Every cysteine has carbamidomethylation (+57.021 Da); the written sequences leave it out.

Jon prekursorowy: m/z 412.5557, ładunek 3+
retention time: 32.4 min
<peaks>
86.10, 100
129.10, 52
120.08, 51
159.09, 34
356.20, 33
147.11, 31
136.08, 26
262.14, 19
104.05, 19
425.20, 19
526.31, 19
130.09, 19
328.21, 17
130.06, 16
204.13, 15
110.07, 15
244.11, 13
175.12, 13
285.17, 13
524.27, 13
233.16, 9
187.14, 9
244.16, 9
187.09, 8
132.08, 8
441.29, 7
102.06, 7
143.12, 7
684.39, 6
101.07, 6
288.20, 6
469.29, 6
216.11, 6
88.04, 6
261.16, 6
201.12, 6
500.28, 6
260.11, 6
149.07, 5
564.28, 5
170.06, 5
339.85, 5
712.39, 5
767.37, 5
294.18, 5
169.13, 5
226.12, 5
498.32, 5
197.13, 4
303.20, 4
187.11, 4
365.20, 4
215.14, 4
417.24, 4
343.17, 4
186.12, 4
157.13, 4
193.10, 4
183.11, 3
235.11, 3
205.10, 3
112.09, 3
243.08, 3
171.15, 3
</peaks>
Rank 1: RQALGWVYDK
Match confidence: 0.99
Other candidates: none in contention
Formula: C57H86N16O15
Calculated mass: 1234.6459 Da
Precursor mass error: -0.5 ppm
Bonds covered: 8 of 9
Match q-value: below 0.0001
Protein match: Large ribosomal subunit protein bL17c (PTTT1_LOCUS1929, A0A8J9SMA6)
Species: Phaeodactylum tricornutum
Neutral mass: 1234.645 Da
Explained peaks: 147.11 y1+, 262.14 y2+, 425.20 y3+, 524.27 y4+, 767.37 y6+, 285.17 b2+, 356.20 b3+, 469.29 b4+, 526.31 b5+, 712.39 b6+, 129.10 y1-H2O+, 130.09 y1-NH3+, 328.21 a3+, 441.29 a4+, 498.32 a5+, 684.39 a6+, 216.11 internal GW-CO, 244.11 internal GW, 343.17 internal GWV, 86.10 L/I immonium, 88.04 D immonium, 101.07 Q immonium, 112.09 R-NH3 immonium, 136.08 Y immonium, 159.09 W immonium

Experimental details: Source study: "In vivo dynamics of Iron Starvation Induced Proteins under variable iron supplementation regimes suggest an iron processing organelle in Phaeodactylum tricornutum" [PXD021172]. In terms of species, the sample is from Phaeodactylum tricornutum. Recorded for this sample: material: cells. Proteolytic enzyme: trypsin. Mass spectrometer used: Q Exactive Plus.